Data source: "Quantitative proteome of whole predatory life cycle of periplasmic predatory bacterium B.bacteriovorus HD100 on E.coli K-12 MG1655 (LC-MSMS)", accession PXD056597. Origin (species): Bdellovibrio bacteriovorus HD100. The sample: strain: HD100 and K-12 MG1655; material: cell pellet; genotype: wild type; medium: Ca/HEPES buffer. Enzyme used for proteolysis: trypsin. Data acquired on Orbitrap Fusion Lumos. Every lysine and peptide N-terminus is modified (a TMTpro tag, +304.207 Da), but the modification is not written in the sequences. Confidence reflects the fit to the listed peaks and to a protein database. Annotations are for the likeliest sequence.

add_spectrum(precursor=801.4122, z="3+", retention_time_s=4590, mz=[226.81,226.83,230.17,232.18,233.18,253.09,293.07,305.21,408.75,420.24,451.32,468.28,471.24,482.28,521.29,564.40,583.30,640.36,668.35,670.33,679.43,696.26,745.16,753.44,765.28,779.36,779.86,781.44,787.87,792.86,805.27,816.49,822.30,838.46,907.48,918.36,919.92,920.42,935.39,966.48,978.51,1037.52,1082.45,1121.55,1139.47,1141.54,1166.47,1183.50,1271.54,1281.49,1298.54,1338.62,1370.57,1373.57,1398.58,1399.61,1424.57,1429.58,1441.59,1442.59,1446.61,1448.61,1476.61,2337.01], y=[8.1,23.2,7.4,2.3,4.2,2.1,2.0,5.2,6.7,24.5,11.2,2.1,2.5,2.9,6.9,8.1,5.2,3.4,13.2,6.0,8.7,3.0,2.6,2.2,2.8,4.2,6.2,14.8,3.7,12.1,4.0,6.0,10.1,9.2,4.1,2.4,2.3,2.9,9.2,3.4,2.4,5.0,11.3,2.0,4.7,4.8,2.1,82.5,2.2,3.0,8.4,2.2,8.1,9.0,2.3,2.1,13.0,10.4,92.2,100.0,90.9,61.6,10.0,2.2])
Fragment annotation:
451.32	y1
679.43	y3
564.40	y2
408.75	y4^2
816.49	y4
670.33	b3
583.30	b2
305.21	tag ion
1037.52	b7
966.48	b6
920.42	b13^2 iso1
482.28	y5^2
919.92	b13^2
1338.62	b9
468.28	b1
ID: YDSPAQAWDTFHDIK
Chance of being right: 90%
Bonds covered: 11 of 14; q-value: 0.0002